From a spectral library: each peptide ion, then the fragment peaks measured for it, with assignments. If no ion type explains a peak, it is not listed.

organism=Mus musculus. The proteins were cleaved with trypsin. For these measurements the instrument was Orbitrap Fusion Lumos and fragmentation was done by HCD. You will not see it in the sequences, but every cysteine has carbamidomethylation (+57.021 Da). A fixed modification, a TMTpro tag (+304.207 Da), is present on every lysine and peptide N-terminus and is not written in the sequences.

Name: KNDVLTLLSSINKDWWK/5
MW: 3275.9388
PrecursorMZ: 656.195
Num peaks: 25
159.092 33 immonium W
305.214 24 whole tag
310.690 7 y2-NH3^2+
426.283 7 b2^2+
451.320 92 y1
483.797 93 b3^2+
533.331 75 b4^2+
547.353 8 internal NK
589.874 65 b5^2+
631.392 100 b6-H2O^2+
637.400 52 y2
640.398 81 b6^2+
662.382 25 internal NKD
685.909 13 y5^2+
687.934 26 b7-H2O^2+
696.940 57 b7^2+
742.930 32 y6^2+
753.485 16 b8^2+
775.467 7 internal INKD
787.992 11 b9-H2O^2+
823.480 16 y3
831.509 7 b10-H2O^2+
842.990 8 y8^2+
886.503 18 y9^2+
938.506 14 y4
Probability correct: 99%

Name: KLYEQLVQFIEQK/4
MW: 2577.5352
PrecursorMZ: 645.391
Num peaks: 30
101.071 7 immonium Q
102.055 3 immonium E
120.081 36 immonium F
228.134 4 internal VQ
233.165 8 internal FI-CO
240.098 6 internal EQ-H2O
243.134 3 internal IE
248.140 3 internal QF-CO
258.108 3 internal EQ
261.160 3 internal FI
276.135 3 internal QF
281.679 4 y2-NH3^2+
305.215 6 whole tag
369.262 3 b1^2+
425.804 10 b2^2+
451.320 40 y1
507.336 17 b3^2+
561.369 3 y2-H2O
562.352 13 y2-NH3
571.858 24 b4^2+
579.379 26 y2
635.887 100 b5^2+
690.411 10 y3-H2O
692.429 85 b6^2+
708.422 37 y3
741.964 51 b7^2+
805.993 43 b8^2+
821.507 10 y4
879.526 6 b9^2+
968.574 6 y5
Probability correct: 99%

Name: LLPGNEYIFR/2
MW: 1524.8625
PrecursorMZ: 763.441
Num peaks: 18
102.055 6 immonium E
120.081 33 immonium F
136.075 30 immonium Y
158.092 10 y1-NH3
175.119 38 y1
305.161 12 y2-NH3
305.215 36 whole tag
390.304 31 a1
398.167 11 internal PGNE
418.299 100 b1
503.386 10 a2
531.383 52 b2
598.338 23 y4
928.543 19 b6
978.465 13 y8-NH3
995.495 44 y8
1091.598 18 b7
1108.583 18 y9
Probability correct: 99%

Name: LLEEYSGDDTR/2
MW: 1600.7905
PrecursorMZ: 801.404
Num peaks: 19
136.076 5 immonium Y
158.092 4 y1-NH3
175.119 34 y1
276.167 100 y2
305.215 18 whole tag
390.304 7 a1
391.194 14 y3
418.300 19 b1
531.386 7 b2
650.275 4 y6
660.428 11 b3
789.465 13 b4
813.342 10 y7
942.385 7 y8
952.531 5 b5
1071.431 7 y9
1184.505 11 y10
1211.610 5 b8
1326.634 14 b9
Probability correct: 99%

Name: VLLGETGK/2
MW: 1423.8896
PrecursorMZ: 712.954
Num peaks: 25
305.215 31 whole tag
376.288 42 a1
404.283 100 b1
451.321 16 y1
489.373 5 a2
508.342 27 y2
517.368 71 b2
602.457 6 a3
609.390 35 y3
630.452 41 b3
687.473 12 b4
703.946 4 prec-H2O^2+
720.423 2 y4-H2O
738.432 9 y4
777.442 3 y5-H2O
788.521 6 a5
795.454 58 y5
816.516 29 b5
889.574 3 a6
890.531 2 y6-H2O
908.539 33 y6
917.563 11 b6
974.588 6 b7
1003.613 3 y7-H2O
1021.622 41 y7
Probability correct: 99%